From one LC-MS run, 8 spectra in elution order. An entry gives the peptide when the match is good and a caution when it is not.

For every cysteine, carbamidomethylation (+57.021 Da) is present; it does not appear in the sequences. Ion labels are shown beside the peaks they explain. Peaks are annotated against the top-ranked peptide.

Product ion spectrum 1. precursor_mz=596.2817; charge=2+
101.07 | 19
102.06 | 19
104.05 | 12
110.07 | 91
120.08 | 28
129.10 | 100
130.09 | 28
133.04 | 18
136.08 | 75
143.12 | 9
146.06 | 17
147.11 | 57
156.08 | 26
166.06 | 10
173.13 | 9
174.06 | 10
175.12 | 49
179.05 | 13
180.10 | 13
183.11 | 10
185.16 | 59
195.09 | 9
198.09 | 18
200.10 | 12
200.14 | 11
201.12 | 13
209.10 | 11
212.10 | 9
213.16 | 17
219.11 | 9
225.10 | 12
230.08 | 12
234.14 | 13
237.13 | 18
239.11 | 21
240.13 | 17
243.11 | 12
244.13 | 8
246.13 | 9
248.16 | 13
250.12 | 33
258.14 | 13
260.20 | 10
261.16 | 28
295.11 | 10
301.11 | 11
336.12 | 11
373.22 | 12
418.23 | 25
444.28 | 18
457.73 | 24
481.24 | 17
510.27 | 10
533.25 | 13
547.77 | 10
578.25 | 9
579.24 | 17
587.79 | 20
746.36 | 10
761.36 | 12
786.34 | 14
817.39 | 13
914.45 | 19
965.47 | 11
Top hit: no confident match
Measured neutral mass: 1190.549 Da

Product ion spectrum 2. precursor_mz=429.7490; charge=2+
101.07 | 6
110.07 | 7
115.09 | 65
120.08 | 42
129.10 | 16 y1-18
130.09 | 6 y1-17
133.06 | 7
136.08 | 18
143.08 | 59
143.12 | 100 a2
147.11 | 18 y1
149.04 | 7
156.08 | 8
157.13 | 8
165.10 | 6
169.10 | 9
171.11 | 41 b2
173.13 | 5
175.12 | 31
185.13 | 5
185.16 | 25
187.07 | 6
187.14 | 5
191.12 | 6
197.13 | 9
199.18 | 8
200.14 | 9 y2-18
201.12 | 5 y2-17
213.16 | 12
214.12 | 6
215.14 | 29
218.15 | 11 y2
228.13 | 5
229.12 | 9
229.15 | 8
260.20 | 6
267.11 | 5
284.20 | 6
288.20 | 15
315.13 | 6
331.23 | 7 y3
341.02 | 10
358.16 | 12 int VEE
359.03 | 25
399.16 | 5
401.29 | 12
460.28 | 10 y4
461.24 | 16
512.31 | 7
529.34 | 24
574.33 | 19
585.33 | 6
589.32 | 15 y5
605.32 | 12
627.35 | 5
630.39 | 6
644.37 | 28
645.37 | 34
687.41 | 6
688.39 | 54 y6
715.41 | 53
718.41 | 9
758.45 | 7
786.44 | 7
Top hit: AVVEELAK
P(correct): 0.95
Formula: C38H67N9O13 | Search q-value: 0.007 | Measured neutral mass: 857.483 Da

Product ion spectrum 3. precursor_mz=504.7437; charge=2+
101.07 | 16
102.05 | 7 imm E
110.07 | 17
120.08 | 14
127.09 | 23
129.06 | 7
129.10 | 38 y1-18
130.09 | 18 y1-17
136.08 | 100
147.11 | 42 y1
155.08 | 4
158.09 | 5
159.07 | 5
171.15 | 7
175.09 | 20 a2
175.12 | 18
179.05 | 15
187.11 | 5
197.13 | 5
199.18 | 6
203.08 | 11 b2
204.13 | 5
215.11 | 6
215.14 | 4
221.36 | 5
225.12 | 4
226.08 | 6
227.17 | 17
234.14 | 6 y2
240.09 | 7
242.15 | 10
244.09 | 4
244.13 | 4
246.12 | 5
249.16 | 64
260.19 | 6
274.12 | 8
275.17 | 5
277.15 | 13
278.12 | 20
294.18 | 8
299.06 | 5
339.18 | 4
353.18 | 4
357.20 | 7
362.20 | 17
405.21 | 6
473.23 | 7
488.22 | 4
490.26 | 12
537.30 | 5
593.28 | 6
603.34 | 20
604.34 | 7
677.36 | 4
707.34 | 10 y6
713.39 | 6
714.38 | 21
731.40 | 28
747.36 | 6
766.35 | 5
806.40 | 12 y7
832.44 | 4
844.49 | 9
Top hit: AMVNEMVSK
P(correct): 0.50
Next best: AMEEKCLK (0.05)
More than one peptide fits the precursor and some of the fragments.
Measured neutral mass: 1007.473 Da
Further peaks fit a co-eluting peptide: YLQLQSGAK, 2+, precursor 504.28. Ions: y3 at 275.17, b2 at 277.15, y4 at 362.20, b3 at 405.21, y5 at 490.26, y6 at 603.34, y7 at 731.40, y8 at 844.49

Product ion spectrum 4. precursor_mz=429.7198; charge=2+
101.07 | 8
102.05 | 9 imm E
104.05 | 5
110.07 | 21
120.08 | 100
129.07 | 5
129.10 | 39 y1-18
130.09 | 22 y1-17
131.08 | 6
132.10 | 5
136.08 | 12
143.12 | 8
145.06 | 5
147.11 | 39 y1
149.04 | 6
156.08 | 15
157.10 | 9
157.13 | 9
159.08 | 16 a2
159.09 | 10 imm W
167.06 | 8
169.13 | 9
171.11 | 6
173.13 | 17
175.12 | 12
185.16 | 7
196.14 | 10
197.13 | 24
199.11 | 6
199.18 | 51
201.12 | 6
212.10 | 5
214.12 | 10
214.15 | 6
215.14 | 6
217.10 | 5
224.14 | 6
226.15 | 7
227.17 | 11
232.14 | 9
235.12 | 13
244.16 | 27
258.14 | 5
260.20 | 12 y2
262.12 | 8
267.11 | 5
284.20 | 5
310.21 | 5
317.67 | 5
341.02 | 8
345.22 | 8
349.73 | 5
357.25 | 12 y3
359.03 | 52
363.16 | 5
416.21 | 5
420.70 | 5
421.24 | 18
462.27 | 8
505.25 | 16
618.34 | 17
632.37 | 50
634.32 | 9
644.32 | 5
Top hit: DAWEPLK
P(correct): 0.45
Measured neutral mass: 857.425 Da

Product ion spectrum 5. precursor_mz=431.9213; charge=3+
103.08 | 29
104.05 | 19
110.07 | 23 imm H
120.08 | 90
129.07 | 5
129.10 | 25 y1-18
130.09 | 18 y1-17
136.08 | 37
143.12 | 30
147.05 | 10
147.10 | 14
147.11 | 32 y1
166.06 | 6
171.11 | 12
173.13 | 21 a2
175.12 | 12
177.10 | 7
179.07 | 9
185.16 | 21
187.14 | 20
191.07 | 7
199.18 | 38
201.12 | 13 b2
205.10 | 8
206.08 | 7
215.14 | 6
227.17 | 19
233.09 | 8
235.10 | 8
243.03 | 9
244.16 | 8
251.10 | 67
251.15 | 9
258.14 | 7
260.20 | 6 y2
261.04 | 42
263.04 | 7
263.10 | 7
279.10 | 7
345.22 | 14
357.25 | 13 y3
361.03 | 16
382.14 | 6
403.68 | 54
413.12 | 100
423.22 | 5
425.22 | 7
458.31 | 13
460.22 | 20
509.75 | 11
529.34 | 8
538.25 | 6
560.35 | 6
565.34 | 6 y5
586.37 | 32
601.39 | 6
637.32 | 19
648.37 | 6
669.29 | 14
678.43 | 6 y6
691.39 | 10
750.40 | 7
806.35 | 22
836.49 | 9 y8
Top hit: LSSGLSALAHPLK
P(correct): 0.90
Formula: C58H100N16O17 | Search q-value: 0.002 | Measured neutral mass: 1292.742 Da

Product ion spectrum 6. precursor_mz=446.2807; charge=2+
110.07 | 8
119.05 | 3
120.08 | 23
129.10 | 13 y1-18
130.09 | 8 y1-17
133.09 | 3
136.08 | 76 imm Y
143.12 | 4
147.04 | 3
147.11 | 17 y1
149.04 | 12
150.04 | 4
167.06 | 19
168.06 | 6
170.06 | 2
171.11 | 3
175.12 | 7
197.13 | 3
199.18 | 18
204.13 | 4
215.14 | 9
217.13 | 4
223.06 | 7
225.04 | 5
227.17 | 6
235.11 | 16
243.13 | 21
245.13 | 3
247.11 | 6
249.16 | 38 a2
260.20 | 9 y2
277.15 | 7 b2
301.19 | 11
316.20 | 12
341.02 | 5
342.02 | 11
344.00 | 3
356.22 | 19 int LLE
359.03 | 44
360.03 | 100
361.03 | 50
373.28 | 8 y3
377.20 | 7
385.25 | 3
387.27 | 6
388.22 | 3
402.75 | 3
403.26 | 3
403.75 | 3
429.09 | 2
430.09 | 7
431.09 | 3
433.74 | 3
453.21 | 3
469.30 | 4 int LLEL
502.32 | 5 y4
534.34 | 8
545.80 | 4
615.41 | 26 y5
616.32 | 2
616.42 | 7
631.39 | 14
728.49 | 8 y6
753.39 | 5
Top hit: YLLELLK
P(correct): 0.95
Formula: C44H74N8O11 | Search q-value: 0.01 | Measured neutral mass: 890.547 Da

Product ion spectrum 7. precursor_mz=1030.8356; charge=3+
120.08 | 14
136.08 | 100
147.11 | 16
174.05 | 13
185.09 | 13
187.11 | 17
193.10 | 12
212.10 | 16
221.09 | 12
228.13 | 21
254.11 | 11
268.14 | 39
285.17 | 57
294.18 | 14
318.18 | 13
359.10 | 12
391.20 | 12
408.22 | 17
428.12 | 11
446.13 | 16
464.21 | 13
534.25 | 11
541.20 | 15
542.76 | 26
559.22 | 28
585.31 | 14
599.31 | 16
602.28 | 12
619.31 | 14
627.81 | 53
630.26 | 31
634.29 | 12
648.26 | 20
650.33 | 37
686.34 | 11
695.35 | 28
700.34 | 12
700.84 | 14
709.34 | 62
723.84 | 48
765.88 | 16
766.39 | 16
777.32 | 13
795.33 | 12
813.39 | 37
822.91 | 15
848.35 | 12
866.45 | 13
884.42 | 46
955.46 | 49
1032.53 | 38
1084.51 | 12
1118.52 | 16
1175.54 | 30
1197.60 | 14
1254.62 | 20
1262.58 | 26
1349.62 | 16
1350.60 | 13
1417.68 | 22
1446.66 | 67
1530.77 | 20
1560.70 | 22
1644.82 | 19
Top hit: unknown
Measured neutral mass: 3089.485 Da

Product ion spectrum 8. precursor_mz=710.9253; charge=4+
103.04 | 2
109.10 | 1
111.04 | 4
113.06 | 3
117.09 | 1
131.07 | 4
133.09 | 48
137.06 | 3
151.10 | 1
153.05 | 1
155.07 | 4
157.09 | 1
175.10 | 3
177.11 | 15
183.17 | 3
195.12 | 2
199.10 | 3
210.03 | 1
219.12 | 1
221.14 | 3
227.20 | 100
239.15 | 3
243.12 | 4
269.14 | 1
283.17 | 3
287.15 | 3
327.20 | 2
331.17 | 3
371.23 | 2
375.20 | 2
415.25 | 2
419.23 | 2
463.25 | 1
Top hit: none found
Measured neutral mass: 2839.672 Da

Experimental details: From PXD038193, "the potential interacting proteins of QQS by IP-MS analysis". The specimen is from Arabidopsis thaliana. Conditions of this sample: material: anthers; time: flower stage 12-15; genotype: QQS overexpression (35S:QQS-Flag); extract: anti-FLAG immunoprecipitation. Protease used: trypsin. Instrument: LTQ; fragmentation: HCD.